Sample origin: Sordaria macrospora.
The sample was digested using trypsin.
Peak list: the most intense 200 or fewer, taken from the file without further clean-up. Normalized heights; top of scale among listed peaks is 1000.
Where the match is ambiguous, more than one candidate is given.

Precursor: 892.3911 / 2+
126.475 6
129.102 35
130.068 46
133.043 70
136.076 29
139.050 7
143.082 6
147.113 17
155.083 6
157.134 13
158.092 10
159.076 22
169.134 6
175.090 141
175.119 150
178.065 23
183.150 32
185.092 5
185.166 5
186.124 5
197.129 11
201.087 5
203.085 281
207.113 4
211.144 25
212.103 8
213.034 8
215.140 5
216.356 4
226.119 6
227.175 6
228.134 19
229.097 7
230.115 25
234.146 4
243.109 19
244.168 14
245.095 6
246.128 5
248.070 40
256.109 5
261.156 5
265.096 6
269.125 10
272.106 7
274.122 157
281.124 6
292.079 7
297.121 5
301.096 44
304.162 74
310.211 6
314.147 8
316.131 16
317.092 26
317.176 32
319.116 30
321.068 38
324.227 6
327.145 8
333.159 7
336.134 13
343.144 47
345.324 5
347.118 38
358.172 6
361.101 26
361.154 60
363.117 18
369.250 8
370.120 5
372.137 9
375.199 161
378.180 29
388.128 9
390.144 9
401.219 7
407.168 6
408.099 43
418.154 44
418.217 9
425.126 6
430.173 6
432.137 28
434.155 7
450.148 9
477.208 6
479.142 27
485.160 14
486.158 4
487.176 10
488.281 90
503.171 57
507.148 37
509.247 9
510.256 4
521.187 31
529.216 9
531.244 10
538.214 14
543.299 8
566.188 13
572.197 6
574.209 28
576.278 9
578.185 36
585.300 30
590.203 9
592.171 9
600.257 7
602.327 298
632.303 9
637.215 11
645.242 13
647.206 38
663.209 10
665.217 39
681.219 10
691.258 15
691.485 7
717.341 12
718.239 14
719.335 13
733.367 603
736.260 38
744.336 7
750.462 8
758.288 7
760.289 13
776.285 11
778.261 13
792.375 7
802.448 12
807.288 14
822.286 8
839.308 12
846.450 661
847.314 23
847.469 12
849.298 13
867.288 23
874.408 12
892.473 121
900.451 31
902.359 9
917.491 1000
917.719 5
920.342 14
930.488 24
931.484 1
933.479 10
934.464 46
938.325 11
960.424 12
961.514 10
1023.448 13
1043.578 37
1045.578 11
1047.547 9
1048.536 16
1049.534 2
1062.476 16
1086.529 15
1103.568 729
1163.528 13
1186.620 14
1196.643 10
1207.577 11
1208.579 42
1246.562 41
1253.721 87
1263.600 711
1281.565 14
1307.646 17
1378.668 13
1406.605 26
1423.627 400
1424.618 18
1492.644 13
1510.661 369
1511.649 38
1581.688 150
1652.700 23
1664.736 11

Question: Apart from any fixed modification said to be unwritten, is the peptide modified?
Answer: Yes, it has carbamidomethylation on C5 and carbamidomethylation on C6.

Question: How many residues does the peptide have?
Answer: Residue count: 15.

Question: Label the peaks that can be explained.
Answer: {"175.119": "y1", "304.162": "y2", "375.199": "y3", "488.281": "y4", "602.327": "y5", "733.367": "y6", "846.450": "y7", "917.491": "y8", "1103.568": "y9", "1263.600": "y10", "632.303": "y10 2+", "1423.627": "y11", "1510.661": "y12", "1581.688": "y13", "203.085": "b2", "274.122": "b3", "361.154": "b4", "521.187": "b5", "681.219": "b6", "867.288": "b7", "938.325": "b8", "158.092": "y1-NH3", "358.172": "y3-NH3", "585.300": "y5-NH3", "1246.562": "y10-NH3", "1406.605": "y11-NH3", "1492.644": "y12-H2O", "256.109": "b3-H2O", "343.144": "b4-H2O", "503.171": "b5-H2O", "663.209": "b6-H2O", "175.090": "a2", "246.128": "a3", "333.159": "a4", "143.082": "internal AA", "159.076": "internal AS", "201.087": "internal AE", "212.103": "internal AAS-H2O", "228.134": "internal NL", "230.115": "internal AAS", "248.070": "internal SC[Carbamidomethyl]", "321.068": "internal C[Carbamidomethyl]C[Carbamidomethyl]", "347.118": "internal C[Carbamidomethyl]W", "390.144": "internal AASC[Carbamidomethyl]", "408.099": "internal SC[Carbamidomethyl]C[Carbamidomethyl]", "418.154": "internal C[Carbamidomethyl]WA", "479.142": "internal ASC[Carbamidomethyl]C[Carbamidomethyl]", "507.148": "internal C[Carbamidomethyl]C[Carbamidomethyl]W", "578.185": "internal C[Carbamidomethyl]C[Carbamidomethyl]WA", "133.043": "imm(C(cam))"}

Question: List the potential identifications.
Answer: MAASC[Carbamidomethyl]C[Carbamidomethyl]WALMNLAER
Certainty: 99%
Also possible: -